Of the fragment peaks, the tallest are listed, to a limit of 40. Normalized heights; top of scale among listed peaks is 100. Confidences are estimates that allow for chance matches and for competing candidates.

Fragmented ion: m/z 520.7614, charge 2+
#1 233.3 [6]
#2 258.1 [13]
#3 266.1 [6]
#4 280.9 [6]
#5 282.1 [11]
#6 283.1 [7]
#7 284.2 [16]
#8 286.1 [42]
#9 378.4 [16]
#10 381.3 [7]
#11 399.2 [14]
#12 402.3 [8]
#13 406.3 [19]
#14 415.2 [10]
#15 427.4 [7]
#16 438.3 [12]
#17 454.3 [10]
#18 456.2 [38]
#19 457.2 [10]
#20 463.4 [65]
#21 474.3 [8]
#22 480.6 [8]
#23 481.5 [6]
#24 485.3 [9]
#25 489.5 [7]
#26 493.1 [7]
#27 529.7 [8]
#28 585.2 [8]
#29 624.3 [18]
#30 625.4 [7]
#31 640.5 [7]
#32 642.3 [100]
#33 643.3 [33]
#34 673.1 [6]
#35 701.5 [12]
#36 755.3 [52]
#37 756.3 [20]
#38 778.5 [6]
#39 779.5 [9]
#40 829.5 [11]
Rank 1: DGLLWGDHK (confidence 0.99)
Molecular formula: C47H69N13O14 | Theoretical neutral mass: 1039.5087 Da | Error: -0.4 ppm | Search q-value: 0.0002 | Precursor neutral mass: 1039.508 Da
Marked peaks:
m/z 258.1: a3
m/z 266.1: y2-H2O
m/z 284.2: y2
m/z 286.1: b3
m/z 378.4: y6++
m/z 399.2: y3 or b4
m/z 438.3: y4-H2O
m/z 454.3: y8-H2O++
m/z 456.2: y4
m/z 457.2: y4 iso1
m/z 463.4: y8++
m/z 585.2: b5
m/z 624.3: b6-H2O or y5-H2O
m/z 642.3: y5
m/z 643.3: y5 iso1
m/z 755.3: y6
m/z 756.3: y6 iso1

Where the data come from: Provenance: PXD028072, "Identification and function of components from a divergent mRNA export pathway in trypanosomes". The biological source of the sample is Trypanosoma cruzi Dm28c. Sample details: strain: Dm28c; genotype: wild type. For digestion, trypsin was used. Spectra from LTQ Orbitrap XL ETD. Fragment masses are of low resolution, good to about 0.5 m/z.